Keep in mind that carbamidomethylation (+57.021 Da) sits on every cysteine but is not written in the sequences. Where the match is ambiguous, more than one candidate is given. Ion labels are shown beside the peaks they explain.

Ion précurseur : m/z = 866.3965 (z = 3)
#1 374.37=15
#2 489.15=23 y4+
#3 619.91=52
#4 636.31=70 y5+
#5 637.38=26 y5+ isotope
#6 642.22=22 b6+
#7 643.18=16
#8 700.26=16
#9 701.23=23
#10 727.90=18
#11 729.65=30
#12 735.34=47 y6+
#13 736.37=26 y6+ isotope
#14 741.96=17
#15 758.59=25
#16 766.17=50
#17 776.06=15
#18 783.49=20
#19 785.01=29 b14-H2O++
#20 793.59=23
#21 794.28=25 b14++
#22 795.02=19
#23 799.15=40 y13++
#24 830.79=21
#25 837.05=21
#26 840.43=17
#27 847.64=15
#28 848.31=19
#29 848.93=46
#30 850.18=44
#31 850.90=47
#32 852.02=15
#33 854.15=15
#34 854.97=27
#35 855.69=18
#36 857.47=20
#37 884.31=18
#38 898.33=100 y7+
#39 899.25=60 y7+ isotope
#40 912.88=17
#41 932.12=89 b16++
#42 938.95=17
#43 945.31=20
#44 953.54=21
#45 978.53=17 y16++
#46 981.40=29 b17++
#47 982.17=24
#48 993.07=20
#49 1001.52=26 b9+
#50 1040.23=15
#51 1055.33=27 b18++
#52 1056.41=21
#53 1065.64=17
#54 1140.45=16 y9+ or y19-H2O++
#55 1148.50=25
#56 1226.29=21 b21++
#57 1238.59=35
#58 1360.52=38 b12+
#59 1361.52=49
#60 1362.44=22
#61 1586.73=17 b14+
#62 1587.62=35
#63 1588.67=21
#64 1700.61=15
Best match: APMIDNPDFEDDPEIYVFDNLK (prob. 99%)
PTMs: none
Mass error: -0.1 ppm
Share of listed intensity explained: 42%
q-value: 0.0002
Taxon: Ceratopteris richardii
Neutral mass: 2596.168 Da
Residues the ladder does not order: A1-N6, P7-F9, E10-D12, P13-E14, D19-L21

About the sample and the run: This one is from Ceratopteris richardii. Conditions of this sample: run type: fraction series; material: frond extract; extract: native extract, size exclusion chromatography. Digested with trypsin. The experiment used Orbitrap Fusion as its mass spectrometer. Fragments were measured at unit resolution, so match them within 0.5 m/z.